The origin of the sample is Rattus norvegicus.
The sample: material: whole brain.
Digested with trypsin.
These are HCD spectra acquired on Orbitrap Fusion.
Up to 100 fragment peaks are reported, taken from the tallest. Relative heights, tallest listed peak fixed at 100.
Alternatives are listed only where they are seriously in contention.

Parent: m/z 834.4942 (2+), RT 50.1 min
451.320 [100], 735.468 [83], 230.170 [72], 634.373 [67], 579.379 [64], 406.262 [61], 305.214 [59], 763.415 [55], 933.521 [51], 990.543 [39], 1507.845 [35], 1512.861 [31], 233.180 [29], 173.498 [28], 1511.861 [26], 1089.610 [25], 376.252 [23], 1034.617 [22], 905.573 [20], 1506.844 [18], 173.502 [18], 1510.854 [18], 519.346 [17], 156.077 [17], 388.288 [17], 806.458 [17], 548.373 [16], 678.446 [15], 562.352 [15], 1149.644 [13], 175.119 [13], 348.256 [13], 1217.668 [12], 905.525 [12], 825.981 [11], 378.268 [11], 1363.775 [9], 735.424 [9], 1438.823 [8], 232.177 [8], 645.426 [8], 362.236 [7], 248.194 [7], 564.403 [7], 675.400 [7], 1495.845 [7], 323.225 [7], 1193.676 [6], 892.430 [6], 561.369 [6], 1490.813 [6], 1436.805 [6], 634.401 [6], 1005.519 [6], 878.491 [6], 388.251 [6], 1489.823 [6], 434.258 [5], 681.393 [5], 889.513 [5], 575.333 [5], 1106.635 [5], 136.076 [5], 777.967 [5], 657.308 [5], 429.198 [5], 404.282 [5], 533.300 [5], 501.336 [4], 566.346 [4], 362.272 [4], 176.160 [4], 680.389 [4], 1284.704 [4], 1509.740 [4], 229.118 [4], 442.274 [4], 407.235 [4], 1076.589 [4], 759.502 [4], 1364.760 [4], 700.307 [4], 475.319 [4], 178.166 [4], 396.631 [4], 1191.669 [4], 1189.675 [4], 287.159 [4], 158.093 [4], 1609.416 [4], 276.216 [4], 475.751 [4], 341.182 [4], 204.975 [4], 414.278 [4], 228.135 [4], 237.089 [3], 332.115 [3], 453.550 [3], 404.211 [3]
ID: [TMTpro]-TLDEAVGVQK[TMTpro]
ID confidence: 99%
Runners-up: none
Modifications: a TMTpro tag on the N-terminus and a TMTpro tag on K10
Elemental formula: C61[13C]14H128N14[15N]4O23
Mass error: -0.7 ppm
Matched intensity: 54%
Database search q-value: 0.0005
Neutral mass: 1666.974 Da
Stretches of unproven order: A5-V6
Peak identities: internal-VQ at 228.14, internal-LD at 229.12, whole tag at 305.21, a1 at 378.27, b1 at 406.26, internal-LDEA at 429.20, y1 at 451.32, b2-H2O at 501.34, b2 at 519.35, y2-H2O at 561.37, y2-NH3 at 562.35, y2 at 579.38, b3 at 634.37, y3 at 678.45, a4 at 735.42, y4 at 735.47, b4 at 763.42, parent-NH3++ at 825.98, a6 at 905.53, y6 at 905.57, b6 at 933.52, b7 at 990.54, y7 at 1034.62, b8 at 1089.61, y8 at 1149.64, a9 at 1189.68, b9 at 1217.67